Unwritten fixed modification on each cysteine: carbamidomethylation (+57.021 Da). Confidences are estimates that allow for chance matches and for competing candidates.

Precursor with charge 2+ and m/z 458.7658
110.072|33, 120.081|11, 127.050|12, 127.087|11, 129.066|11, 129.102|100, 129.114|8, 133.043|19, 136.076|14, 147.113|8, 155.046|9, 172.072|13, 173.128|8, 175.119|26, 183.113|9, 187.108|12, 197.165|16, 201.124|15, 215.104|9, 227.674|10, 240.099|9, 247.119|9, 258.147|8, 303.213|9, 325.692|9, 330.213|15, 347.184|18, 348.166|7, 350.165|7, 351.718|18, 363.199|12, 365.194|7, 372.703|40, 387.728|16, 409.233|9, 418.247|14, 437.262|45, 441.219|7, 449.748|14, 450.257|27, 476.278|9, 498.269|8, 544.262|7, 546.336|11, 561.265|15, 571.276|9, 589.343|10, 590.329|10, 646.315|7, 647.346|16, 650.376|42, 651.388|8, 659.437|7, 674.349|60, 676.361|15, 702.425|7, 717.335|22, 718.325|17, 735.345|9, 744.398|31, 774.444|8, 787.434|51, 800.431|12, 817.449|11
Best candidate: VDIK[+43.0058]DRK 35%
Measured neutral mass: 915.517 Da
What each peak is: 129.102 = y1-H2O; 450.257 = parent-NH3²⁺; 351.718 = y5²⁺; 418.247 = y3; 800.431 = y6-NH3; 187.108 = a2; 817.449 = y6; 589.343 = y4; 303.213 = y2; 215.104 = b2; 409.233 = y6²⁺; 129.114 = immonium R; 147.113 = y1; 702.425 = y5

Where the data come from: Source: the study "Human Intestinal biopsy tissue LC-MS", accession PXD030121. The specimen is from Homo sapiens. Sample conditions: material: colon biopsy tissue; clinical group: severe ulcerative colitis; treatment: none (no infliximab history). Digestion of the proteins employed trypsin. Run on Orbitrap Exploris 480, fragmented with HCD.